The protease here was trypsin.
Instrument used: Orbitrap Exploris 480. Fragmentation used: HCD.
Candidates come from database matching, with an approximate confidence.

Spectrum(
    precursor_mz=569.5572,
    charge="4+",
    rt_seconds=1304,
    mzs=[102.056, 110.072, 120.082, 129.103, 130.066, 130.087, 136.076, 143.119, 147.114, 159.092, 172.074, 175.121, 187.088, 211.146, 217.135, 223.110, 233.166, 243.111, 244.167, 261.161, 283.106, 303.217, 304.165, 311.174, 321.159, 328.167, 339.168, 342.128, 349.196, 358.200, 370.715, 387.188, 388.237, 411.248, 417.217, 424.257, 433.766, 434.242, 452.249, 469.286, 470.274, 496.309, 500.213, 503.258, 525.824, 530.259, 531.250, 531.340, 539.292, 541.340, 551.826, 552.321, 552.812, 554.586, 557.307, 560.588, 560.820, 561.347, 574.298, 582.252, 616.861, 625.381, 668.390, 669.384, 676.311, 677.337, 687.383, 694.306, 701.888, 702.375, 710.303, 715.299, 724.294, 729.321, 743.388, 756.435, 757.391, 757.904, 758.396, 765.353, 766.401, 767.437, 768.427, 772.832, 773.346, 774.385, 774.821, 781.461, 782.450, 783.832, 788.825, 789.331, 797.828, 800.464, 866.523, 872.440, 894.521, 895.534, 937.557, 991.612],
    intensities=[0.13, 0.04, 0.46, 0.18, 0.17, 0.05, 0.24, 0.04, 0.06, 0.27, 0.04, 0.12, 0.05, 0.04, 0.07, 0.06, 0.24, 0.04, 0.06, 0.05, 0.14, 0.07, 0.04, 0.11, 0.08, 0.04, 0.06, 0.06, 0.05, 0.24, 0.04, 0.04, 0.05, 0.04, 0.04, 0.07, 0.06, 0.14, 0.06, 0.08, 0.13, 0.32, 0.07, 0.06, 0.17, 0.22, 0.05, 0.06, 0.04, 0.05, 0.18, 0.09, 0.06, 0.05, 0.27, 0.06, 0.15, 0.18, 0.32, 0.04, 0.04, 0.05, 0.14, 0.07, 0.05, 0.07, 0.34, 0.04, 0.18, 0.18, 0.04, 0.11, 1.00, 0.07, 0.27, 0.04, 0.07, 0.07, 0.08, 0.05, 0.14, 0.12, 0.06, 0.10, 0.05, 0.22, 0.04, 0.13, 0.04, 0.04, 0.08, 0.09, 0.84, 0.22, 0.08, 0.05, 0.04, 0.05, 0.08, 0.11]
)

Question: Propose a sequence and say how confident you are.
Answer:
* TKTDM(ox)TAFNQALAVGRPPNVK (confident)

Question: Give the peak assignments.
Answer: imm. F at 120.082, y1-H2O at 129.103, y1-NH3 at 130.087, y1 at 147.114, y8^2 at 433.766, y9^2 at 469.286, y10^2 at 525.824, y11^2 at 561.347, y12-NH3^2 at 616.861, y12^2 at 625.381, b19^3 at 677.337, b6 at 694.306, b7 at 765.353, y7 at 767.437, b15-H2O^2 at 774.385, y8 at 866.523, y9 at 937.557